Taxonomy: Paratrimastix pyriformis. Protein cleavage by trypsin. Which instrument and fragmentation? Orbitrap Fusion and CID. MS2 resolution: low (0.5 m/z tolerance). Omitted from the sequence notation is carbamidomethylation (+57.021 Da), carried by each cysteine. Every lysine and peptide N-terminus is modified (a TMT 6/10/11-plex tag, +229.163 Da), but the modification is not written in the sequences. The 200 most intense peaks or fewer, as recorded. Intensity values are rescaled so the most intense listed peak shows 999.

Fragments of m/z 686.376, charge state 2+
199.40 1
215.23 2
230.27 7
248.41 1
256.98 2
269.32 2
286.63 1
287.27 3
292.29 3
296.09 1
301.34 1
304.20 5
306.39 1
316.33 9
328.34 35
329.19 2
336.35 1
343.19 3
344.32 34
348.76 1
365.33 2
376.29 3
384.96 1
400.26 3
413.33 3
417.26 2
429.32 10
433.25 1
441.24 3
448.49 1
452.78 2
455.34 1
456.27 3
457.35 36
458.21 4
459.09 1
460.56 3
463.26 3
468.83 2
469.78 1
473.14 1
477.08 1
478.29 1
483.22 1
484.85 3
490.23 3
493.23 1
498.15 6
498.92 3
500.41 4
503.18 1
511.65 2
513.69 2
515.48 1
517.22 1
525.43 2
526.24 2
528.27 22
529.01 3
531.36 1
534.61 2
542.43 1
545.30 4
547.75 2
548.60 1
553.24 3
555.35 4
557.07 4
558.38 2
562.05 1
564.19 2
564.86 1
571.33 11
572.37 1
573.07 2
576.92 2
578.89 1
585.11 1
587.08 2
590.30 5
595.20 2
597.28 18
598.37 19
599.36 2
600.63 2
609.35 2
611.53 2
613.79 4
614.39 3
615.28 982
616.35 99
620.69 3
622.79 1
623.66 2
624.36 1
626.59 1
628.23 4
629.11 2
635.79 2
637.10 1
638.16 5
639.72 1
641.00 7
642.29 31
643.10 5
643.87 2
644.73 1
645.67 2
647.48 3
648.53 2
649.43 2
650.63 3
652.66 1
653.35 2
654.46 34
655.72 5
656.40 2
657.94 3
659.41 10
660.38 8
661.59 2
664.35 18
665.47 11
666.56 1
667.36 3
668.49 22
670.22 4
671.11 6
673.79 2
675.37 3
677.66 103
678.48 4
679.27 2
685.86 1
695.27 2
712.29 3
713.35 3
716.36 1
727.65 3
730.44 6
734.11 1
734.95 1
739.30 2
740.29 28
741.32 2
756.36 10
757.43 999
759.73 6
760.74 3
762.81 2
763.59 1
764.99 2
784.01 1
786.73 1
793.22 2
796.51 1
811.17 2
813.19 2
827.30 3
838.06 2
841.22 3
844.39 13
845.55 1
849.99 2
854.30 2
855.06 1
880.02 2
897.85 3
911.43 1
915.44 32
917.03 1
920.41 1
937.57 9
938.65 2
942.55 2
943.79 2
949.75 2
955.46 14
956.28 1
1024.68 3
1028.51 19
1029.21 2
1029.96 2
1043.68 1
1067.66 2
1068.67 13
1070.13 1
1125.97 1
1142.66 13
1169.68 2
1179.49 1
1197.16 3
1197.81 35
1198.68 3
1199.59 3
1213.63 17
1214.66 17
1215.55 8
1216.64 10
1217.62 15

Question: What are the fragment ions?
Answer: b1 = 344.32, b2 = 457.35, b2 13C = 458.21, b3 = 528.27, y5 = 615.28, y5 13C = 616.35, b4 = 642.29, b4 13C = 643.10, parent-18^2 = 677.66, b5-17 = 740.29, b5-17 13C = 741.32, b5 = 757.43, y8 = 915.44

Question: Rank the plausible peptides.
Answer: NLANDPTIER
Estimated confidence: 99%

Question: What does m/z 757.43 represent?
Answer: The m/z 757.43 peak is b5, meaning the first 5 residues (NLAND), charge 1+.

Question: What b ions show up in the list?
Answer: b1, b2, b3, b4 and b5.

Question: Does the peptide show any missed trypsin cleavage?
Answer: None present.